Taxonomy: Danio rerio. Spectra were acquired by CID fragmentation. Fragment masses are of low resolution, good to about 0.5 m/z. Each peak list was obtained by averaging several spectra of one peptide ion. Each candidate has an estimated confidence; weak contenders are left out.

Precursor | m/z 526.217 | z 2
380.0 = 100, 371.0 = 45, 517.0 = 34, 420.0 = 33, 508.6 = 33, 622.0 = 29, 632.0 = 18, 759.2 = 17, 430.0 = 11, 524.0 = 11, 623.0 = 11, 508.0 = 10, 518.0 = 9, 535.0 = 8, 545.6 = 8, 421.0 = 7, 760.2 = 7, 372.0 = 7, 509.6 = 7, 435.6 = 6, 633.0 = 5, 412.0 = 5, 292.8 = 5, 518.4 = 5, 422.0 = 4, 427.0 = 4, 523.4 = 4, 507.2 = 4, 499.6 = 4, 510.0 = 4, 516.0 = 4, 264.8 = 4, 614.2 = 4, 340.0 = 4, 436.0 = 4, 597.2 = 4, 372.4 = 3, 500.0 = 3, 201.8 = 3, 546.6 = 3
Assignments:
b2 292.8
y7-H2O++ 371.0
y7++ 380.0
b3-H2O 412.0
y4 420.0
y4 isotope 421.0
b3 430.0
y5 535.0
y6 622.0
y6 isotope 623.0
b5 632.0
b5 isotope 633.0
y7 759.2
y7 isotope 760.2
Plausible peptides:
#1 YEHSDMGGR	high
Mods: none; Chemical formula: C42H62N14O16S; Monoisotopic mass: 1050.4189 Da; Bonds covered: 4 of 8; Residues the ladder does not order: Y1-E2, M6-R9